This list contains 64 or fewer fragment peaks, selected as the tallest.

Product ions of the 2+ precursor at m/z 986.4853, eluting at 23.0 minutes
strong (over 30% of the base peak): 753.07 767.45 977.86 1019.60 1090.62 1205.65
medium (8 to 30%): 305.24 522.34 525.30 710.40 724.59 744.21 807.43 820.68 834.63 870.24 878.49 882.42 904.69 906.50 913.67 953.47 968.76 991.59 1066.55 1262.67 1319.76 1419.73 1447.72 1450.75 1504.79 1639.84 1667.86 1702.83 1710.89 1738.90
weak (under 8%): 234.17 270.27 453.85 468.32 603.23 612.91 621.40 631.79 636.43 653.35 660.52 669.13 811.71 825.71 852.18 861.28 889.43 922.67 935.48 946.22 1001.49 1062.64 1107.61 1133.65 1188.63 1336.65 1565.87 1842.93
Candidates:
1. LRHDNGNVIADGGQGYASK (prob. 0.99)
Mods: none
Formula: C82H130N28O29
Monoisotopic mass: 1970.9559 Da
Precursor mass error: +0.1 ppm
Share of listed intensity explained: 86%
Bonds covered: 16 of 18
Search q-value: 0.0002
Observed mass: 1970.956 Da
Stretches of unproven order: L1-R2, G6-N7
Identified fragments: [(234.17, "y2"), (270.27, "b2"), (305.24, "y3"), (468.32, "y4"), (522.34, "b4"), (525.30, "y5"), (653.35, "y6"), (669.13, "y14^2"), (710.40, "y7"), (724.59, "b14^2"), (753.07, "b15^2"), (767.45, "y8"), (807.43, "b7"), (834.63, "b16^2"), (852.18, "y17^2"), (870.24, "b17^2"), (878.49, "a8"), (882.42, "y9"), (889.43, "b8-17"), (906.50, "b8"), (913.67, "b18^2"), (935.48, "y10-18"), (953.47, "y10"), (977.86, "parent-18^2"), (991.59, "a9"), (1001.49, "b9-18"), (1019.60, "b9"), (1062.64, "a10"), (1066.55, "y11"), (1090.62, "b10"), (1188.63, "b11-17"), (1205.65, "b11"), (1262.67, "b12"), (1319.76, "b13"), (1336.65, "y14"), (1419.73, "a14"), (1447.72, "b14"), (1450.75, "y15"), (1504.79, "b15"), (1565.87, "y16"), (1639.84, "a16"), (1667.86, "b16"), (1702.83, "y17"), (1710.89, "a17"), (1738.90, "b17")]

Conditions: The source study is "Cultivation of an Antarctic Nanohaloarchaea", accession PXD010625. Sample conditions: run type: fraction series; organism: Candidatus Nanohaloarchaeum antarcticus with Halorubrum lacusprofundi (enrichment co-culture); material: cells (whole cell protein extract); extract: SDS-PAGE gel slice, in-gel trypsin digest; fraction: gel slice below 52 kDa. Enzyme: trypsin. Spectra from Orbitrap Fusion Lumos. Expect fragment mass errors of up to 0.5 m/z.